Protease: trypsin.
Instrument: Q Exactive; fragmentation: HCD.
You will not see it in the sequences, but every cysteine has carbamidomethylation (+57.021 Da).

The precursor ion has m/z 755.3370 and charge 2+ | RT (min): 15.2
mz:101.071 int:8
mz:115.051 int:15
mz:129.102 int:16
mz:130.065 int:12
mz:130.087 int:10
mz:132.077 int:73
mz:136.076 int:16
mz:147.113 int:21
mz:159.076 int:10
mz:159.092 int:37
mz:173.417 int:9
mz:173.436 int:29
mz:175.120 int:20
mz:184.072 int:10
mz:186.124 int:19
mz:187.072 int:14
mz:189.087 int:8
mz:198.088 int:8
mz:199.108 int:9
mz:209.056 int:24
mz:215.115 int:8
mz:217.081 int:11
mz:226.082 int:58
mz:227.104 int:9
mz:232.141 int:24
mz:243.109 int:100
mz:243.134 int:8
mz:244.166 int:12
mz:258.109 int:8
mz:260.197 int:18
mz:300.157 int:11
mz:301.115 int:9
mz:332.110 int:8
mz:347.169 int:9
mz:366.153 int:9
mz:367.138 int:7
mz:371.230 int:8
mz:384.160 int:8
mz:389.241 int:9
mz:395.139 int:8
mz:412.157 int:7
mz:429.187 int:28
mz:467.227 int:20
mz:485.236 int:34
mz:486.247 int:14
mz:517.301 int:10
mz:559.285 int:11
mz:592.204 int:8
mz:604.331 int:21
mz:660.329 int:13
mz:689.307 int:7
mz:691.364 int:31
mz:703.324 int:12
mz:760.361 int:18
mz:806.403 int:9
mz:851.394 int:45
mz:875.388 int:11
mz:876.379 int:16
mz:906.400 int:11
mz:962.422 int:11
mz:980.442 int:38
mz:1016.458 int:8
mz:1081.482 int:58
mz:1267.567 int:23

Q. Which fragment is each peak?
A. 101.071 (imm. Q); 129.102 (y1-H2O); 130.087 (y1-NH3); 147.113 (y1); 159.092 (imm. W); 215.115 (a2); 226.082 (b2-NH3); 243.109 (b2); 243.134 (internal-EL); 258.109 (internal-QE); 260.197 (y2); 371.230 (y3-H2O); 389.241 (y3); 412.157 (b3-NH3); 429.187 (b3); 517.301 (y4); 604.331 (y5); 689.307 (y11-H2O++); 691.364 (y6); 851.394 (y7); 962.422 (y8-H2O); 980.442 (y8); 1081.482 (y9); 1267.567 (y10)

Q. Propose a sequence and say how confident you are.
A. NQWTECSSQELK
Certainty: 0.99

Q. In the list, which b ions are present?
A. b2 and b3.

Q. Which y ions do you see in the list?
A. y1, y2, y3, y4, y5, y6, y7, y8, y9 and y10.

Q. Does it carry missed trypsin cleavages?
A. No, none.

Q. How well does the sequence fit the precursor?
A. From the calculated m/z, 755.3356, an error of +1.9 ppm follows.